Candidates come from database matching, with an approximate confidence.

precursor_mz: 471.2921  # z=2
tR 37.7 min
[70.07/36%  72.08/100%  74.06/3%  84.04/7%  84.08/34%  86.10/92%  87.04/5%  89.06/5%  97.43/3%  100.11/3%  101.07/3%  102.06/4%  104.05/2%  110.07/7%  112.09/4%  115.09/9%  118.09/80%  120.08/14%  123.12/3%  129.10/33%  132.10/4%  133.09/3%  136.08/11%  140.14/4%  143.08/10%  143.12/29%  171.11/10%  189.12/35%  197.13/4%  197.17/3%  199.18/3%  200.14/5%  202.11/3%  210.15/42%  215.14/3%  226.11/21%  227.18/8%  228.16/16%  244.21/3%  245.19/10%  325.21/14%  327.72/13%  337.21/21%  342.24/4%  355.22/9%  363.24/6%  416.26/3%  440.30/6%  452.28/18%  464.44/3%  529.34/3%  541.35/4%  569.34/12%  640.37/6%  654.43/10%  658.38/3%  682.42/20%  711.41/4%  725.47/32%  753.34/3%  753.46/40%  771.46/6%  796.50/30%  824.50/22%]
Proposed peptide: GLIRELAAV (99%)
Precursor error: -1.0 ppm | Organism: Homo sapiens | Observed mass: 940.570 Da
Marked peaks: imm. V = 72.08; imm. E-H2O = 84.04; imm. L/I = 86.10; imm. E = 102.06; imm. R-NH3 = 112.09; AA-CO internal = 115.09; y1 = 118.09; AA internal = 143.08; a2 = 143.12; b2 = 171.11; y2 = 189.12; LI-CO internal = 199.18; LI internal = 227.18; b4 = 440.30; a5 = 541.35; b5 = 569.34; y6-H2O = 640.37; a6 = 654.43; y6 = 658.38; b6 = 682.42; a7 = 725.47; b7 = 753.46; a8 = 796.50; b8 = 824.50

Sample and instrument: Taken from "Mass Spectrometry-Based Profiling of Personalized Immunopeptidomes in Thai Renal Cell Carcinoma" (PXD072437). The biological source of the sample is Homo sapiens. Sample details: material: kidney tumour tissue; clinical group: renal cell carcinoma; extract: HLA class I immunopeptides (W6/32 immunoprecipitation); fraction: 6. Which protease was used? None; the peptides were measured undigested. Mass spectrometer: Q Exactive HF.